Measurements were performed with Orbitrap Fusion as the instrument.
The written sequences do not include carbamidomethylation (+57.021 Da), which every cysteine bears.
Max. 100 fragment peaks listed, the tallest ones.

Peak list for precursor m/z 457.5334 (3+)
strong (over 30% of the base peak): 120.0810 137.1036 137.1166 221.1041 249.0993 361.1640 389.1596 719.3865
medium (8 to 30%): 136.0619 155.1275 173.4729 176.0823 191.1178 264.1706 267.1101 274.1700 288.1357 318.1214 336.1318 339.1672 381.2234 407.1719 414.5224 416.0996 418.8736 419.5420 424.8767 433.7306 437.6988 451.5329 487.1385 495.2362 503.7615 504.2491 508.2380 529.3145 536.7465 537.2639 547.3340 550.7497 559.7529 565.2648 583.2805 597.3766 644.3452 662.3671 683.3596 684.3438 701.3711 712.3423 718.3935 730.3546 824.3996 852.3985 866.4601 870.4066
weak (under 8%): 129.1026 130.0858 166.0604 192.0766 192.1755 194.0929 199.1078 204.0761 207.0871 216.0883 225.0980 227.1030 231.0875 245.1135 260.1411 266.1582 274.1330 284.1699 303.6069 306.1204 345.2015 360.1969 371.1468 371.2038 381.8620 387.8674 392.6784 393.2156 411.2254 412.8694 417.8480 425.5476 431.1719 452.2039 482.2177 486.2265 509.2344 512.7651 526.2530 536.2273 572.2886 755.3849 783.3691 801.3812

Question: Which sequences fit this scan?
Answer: EHS[Phospho]AFGDR[Label:13C(6)15N(4)]PEK[Label:13C(6)15N(2)] (0.99)

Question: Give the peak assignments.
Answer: imm. F (120.0810), y1-H2O (137.1166), y1 (155.1275), y3^2 (191.1178), internal PE-CO (199.1078), internal PE (227.1030), b2-H2O (249.0993), internal R[Label:13C(6)15N(4)]P (264.1706), y2-H2O (266.1582), b2 (267.1101), y4^2 (274.1700), y2 (284.1699), b3-H3PO4 (336.1318), internal GDR[Label:13C(6)15N(4)] (339.1672), y6^2 (360.1969), y3 (381.2234), internal R[Label:13C(6)15N(4)]PE (393.2156), b4-H3PO4 (407.1719), y10^3 (414.5224), b3-H2O (416.0996), precursor-H3PO4^3 (424.8767), y7^2 (433.7306), precursor-H2O^3 (451.5329), b4-H2O (487.1385), b9-H3PO4^2 (495.2362), y9-H3PO4^2 (503.7615), internal DR[Label:13C(6)15N(4)]PE (508.2380), internal DR[Label:13C(6)15N(4)]PE isotope (509.2344), y4-H2O (529.3145), y4 (547.3340), b10-H3PO4^2 (559.7529), y10-H3PO4^2 (572.2886), y5-H2O (644.3452), y5 (662.3671), y6-H2O (701.3711), y6 (719.3865), y7 (866.4601)